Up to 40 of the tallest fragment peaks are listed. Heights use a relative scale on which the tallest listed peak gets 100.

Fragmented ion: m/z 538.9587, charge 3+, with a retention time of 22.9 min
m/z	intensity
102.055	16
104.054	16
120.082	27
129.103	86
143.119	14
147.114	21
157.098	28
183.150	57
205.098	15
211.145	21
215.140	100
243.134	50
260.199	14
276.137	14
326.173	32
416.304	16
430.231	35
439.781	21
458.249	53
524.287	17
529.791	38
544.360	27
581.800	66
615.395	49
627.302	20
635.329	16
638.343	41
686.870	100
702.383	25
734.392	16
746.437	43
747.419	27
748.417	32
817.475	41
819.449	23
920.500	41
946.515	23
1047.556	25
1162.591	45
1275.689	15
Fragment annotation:
147.11	y1
416.30	y3
544.36	y4
615.40	y5
746.44	y6
817.48	y7
946.52	y8
1047.56	y9
524.29	y9^2+
1162.59	y10
581.80	y10^2+
1275.69	y11
638.34	y11^2+
686.87	y12^2+
458.25	y12^3+
243.13	b2
129.10	y1-18
215.14	a2
183.15	int. PL-28
211.15	int. PL
326.17	int. PLD
627.30	int. PLDTEA
102.06	imm E
104.05	imm M
ID: IEPLDTEAMAQIRK
Estimated confidence: 0.99
Formula: C69H119N19O23S
Monoisotopic mass: 1613.8447 Da
Explained intensity: 72%
Protein: Nicotinate-nucleotide--dimethylbenzimidazole phosphoribosyltransferase (cobT, A0A8S0XBY8)
Residues: 22-35
Protein's organism: Acididesulfobacillus acetoxydans
Order not shown by the fragments: I1-E2, I12-R13

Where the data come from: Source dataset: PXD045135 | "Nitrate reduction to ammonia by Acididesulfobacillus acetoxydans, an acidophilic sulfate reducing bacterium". The sample was sourced from Acididesulfobacillus acetoxydans. Recorded for this sample: strain: DSM 29876; material: cells; medium: anoxic basal medium with glycerol and yeast extract; time: mid-exponential phase; treatment: nitrate as electron acceptor (20 mM nitrate). Proteolysis: trypsin. These are HCD spectra acquired on Orbitrap Exploris 480.